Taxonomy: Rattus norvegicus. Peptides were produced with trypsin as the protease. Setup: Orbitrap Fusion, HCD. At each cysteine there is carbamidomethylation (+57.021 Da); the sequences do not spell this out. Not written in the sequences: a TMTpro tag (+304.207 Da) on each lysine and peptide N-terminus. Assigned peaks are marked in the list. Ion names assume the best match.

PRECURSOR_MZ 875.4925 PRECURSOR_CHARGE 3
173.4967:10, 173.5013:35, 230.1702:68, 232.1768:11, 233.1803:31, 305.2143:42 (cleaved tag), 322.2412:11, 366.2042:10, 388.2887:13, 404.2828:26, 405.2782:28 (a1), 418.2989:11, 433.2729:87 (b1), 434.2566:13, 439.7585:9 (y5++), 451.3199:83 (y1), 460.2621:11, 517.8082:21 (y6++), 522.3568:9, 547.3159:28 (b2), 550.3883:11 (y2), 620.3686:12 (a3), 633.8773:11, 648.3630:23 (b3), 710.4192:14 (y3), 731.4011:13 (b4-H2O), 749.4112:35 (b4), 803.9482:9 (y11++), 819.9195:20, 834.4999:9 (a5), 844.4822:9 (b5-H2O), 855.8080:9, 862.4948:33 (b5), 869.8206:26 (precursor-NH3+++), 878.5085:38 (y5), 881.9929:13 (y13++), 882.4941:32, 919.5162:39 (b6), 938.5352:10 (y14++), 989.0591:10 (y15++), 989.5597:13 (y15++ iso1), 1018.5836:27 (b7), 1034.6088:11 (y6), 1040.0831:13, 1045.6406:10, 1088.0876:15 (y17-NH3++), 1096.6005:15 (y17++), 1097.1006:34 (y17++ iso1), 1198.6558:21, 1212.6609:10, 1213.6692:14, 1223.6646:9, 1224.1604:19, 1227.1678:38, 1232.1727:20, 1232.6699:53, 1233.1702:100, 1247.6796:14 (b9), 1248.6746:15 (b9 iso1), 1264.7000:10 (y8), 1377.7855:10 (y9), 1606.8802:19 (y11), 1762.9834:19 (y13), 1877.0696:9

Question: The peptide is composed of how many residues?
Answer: A total of 18 residues.

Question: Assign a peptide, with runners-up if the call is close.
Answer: QNTTLGVTQLTERPACVK
Conf.: 0.99

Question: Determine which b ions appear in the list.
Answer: b1, b2, b3, b4, b5, b6, b7 and b9.

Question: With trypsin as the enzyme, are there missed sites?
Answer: None.

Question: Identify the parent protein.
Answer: Phosphatidylinositol 4-kinase alpha (Pi4ka, O08662), residues 1110 to 1127; number of other genes with the same peptide: 1.